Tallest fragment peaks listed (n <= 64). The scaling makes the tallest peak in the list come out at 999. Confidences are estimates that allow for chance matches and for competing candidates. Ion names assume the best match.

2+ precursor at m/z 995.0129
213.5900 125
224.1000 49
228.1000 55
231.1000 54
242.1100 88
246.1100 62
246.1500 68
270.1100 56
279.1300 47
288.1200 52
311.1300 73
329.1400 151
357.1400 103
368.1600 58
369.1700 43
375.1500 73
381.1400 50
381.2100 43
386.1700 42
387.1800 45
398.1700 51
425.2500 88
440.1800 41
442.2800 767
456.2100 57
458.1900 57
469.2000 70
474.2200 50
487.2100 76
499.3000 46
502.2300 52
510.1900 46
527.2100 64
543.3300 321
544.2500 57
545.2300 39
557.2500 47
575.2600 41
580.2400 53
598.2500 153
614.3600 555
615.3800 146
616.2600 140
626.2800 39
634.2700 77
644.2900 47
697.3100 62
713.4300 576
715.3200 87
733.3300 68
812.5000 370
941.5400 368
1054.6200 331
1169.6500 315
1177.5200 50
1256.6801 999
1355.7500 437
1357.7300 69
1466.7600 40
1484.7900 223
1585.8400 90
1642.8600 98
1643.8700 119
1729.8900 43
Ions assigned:
y4: 442.2800
y6 +AT: 614.3600
y7 +V: 713.4300
y8 +V: 812.5000
y9 +E: 941.5400
y10 +L: 1054.6200
y11 +D: 1169.6500
y12 +S: 1256.6801
y13 +V: 1355.7500
y14 +E: 1484.7900
y15 +T: 1585.8400
y16 +G: 1642.8600
y17 +S: 1729.8900
b7: 634.2700
b8 +V: 733.3300
b12: 1177.5200
y4-NH3: 425.2500
b3-H2O: 242.1100
b5-H2O: 386.1700
b6-H2O: 487.2100
b7-H2O: 616.2600
b8-H2O: 715.3200
int. TSG: 246.1100
int. GTE-H2O: 270.1100
int. GTE: 288.1200
int. SGTE: 375.1500
y16 iso1: 1643.8700
First choice: ASTSGTEVSDLEVVATPVAR, probability 99%
PTMs: none | Mass error: +2.5 ppm | Explained intensity: 71% | Backbone bonds with an ion: 13 of 19 | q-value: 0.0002 | Source protein: Mitochondrial ribosomal protein S30 (Mrps30, A0A8I6AUY4) | Protein positions: 24-43 | Precursor neutral mass: 1988.011 Da

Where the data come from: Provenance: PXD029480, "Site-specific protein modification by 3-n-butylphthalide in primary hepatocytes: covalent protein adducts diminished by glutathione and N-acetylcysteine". Organism: Rattus norvegicus. The peptides come from proteins digested with trypsin. The spectra were recorded on Q Exactive HF-X.